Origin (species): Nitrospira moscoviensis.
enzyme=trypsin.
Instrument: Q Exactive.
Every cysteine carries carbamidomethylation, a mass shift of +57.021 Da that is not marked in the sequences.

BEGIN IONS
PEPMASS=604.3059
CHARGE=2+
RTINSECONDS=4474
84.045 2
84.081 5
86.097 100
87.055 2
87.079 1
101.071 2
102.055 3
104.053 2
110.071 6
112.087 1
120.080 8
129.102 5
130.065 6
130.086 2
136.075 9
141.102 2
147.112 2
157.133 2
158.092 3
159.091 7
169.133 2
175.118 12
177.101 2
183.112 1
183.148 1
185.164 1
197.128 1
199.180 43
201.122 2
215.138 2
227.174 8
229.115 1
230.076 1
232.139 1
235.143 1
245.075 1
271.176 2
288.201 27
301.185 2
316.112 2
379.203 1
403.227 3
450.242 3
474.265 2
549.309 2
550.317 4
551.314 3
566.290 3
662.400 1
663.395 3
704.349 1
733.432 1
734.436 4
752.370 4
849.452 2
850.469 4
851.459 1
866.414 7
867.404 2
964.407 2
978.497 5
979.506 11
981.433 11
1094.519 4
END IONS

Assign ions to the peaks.
175.12 y1+ +R, 288.20 y2+ +L, 403.23 y3+ +D, 566.29 y4+ +Y, 752.37 y5+ +W, 866.41 y6+ +N, 981.43 y7+ +D, 1094.52 y8+ +L, 227.17 b2+ +IL, 158.09 y1-NH3+, 271.18 y2-NH3+, 964.41 y7-NH3+, 199.18 a2+, 201.12 int LD-CO, 229.12 int LD, 230.08 int DN, 86.10 immonium L/I, 87.06 immonium N, 112.09 immonium R-NH3, 136.08 immonium Y, 159.09 immonium W

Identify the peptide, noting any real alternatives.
{"ILDNWYDLR": 0.99}

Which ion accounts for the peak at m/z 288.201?
You are looking at y2+ at m/z 288.201, which corresponds to the last 2 residues (LR), charge 1+.

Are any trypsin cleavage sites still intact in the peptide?
None.

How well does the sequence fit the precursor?
Calc. m/z 604.3089, error -5.0 ppm.

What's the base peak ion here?
You are looking at immonium L/I at m/z 86.097, which corresponds to the immonium ion of leucine or isoleucine.